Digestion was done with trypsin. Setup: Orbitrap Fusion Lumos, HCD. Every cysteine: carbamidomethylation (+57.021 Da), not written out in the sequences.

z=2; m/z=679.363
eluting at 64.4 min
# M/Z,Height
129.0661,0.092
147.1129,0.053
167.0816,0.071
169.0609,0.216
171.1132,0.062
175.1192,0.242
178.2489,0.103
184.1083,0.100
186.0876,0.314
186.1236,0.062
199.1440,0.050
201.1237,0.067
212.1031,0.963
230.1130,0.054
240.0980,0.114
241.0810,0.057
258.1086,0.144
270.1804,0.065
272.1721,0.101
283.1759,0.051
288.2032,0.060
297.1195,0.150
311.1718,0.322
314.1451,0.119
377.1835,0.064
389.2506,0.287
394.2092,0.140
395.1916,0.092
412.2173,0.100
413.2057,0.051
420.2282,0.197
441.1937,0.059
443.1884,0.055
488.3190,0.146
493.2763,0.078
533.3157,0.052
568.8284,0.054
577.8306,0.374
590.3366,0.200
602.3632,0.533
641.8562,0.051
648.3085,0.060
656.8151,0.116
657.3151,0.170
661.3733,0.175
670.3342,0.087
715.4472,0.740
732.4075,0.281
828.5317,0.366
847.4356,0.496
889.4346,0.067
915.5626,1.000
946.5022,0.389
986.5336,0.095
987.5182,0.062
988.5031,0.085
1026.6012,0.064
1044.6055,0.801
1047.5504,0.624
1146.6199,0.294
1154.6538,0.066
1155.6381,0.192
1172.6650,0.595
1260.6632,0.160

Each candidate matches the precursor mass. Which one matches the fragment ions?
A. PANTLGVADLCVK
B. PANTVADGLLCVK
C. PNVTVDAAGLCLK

(C)

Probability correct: 99%
Fragment matches: 147.1129 y1+ | 420.2282 y3+ | 533.3157 y4+ | 590.3366 y5+ | 661.3733 y6+ | 732.4075 y7+ | 847.4356 y8+ | 946.5022 y9+ | 1047.5504 y10+ | 1146.6199 y11+ | 1260.6632 y12+ | 212.1031 b2+ | 311.1718 b3+ | 412.2173 b4+ | 394.2092 b4-H2O+ | 395.1916 b4-NH3+ | 493.2763 b5-H2O+ | 184.1083 a2+ | 283.1759 a3+ | 258.1086 internal DAA